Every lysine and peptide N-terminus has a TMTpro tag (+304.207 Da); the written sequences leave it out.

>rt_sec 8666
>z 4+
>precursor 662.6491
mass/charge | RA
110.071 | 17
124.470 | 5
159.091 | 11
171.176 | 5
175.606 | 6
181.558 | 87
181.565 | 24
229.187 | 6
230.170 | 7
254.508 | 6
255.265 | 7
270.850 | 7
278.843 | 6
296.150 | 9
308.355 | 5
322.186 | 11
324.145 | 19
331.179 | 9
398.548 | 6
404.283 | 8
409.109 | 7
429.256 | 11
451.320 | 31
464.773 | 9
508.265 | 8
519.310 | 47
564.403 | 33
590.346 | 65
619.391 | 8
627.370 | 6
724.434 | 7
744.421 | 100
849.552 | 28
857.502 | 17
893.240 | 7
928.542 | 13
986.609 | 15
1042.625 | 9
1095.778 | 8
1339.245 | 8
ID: VDAPGLALLALHWHWVLK
Reliability: near certain, 99%
PTMs: only the fixed ones
Matched intensity: 62%
Bond coverage: 10 of 17
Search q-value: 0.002
Protein match: Midasin (MDN1, Q9NU22)
Stretches of unproven order: P4-G5, L8-W13, W15-V16
Ion assignments:
- 110.071: immonium H
- 159.091: immonium W
- 296.150: internal-HW-CO
- 322.186: internal-ALH
- 324.145: internal-HW
- 404.283: b1
- 451.320: y1
- 508.265: internal-ALHW
- 519.310: b2
- 564.403: y2
- 590.346: b3
- 744.421: b5
- 849.552: y4
- 857.502: b6
- 928.542: b7
- 986.609: y5

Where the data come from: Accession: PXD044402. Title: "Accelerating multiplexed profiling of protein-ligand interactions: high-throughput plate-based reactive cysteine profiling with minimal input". Biological source: Homo sapiens. The sample: strain: HEK293T; material: cell lysate; extract: DBIA-labelled cysteine peptides, streptavidin enrichment. Proteins were digested with trypsin. Fragment spectra were generated by HCD and measured on Orbitrap Eclipse.